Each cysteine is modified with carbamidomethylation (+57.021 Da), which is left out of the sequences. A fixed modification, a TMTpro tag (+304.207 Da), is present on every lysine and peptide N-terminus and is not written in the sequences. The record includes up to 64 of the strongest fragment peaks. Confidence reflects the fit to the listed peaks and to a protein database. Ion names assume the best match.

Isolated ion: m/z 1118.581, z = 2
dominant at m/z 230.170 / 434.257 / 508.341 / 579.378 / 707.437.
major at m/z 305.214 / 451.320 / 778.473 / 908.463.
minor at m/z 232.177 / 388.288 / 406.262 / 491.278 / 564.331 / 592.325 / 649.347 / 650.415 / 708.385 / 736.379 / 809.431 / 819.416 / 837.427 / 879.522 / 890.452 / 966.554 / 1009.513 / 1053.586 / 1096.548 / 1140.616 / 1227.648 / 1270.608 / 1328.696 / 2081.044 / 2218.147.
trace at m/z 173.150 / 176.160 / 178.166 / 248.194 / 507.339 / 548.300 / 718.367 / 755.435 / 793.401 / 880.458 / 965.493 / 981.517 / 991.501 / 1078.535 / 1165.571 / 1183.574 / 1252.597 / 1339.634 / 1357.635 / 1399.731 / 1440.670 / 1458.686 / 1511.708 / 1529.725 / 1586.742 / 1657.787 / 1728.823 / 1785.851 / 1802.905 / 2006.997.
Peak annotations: 451.32 (y1 +K), 508.34 (y2 +G), 579.38 (y3 +A), 650.42 (y4 +A), 707.44 (y5 +G), 778.47 (y6 +A), 879.52 (y7 +T), 966.55 (y8 +S), 1053.59 (y9 +S), 1140.62 (y10 +S), 1227.65 (y11 +S), 1328.70 (y12 +T), 1399.73 (y13 +A), 1802.91 (y18), 434.26 (b1 +E), 491.28 (b2 +G), 592.33 (b3 +T), 649.35 (b4 +G), 736.38 (b5 +S), 837.43 (b6 +T), 908.46 (b7 +A), 1009.51 (b8 +T), 1096.55 (b9 +S), 1183.57 (b10 +S), 1270.61 (b11 +S), 1357.64 (b12 +S), 1458.69 (b13 +T), 1529.73 (b14 +A), 1586.74 (b15 +G), 1657.79 (b16 +A), 1728.82 (b17 +A), 1785.85 (b18 +G), 718.37 (b5-H2O), 819.42 (b6-H2O), 890.45 (b7-H2O), 991.50 (b8-H2O), 1078.54 (b9-H2O), 1165.57 (b10-H2O), 1252.60 (b11-H2O), 1339.63 (b12-H2O), 1440.67 (b13-H2O), 1511.71 (b14-H2O), 406.26 (a1), 564.33 (a3), 708.39 (a5), 809.43 (a6), 981.52 (a8), 305.21 (whole tag)
Proposed sequence: EGTGSTATSSSSTAGAAGK
Match confidence: confident, 99%
PTMs: only the fixed ones | Intensity explained: 83% | Backbone bonds with an ion: 18 of 18 | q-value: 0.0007 | Species: Homo sapiens | Neutral mass: 2235.147 Da

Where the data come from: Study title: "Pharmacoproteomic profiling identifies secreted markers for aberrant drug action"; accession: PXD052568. Sample from Homo sapiens. Experimental condition: strain: HepaRG. The digest was prepared with trypsin.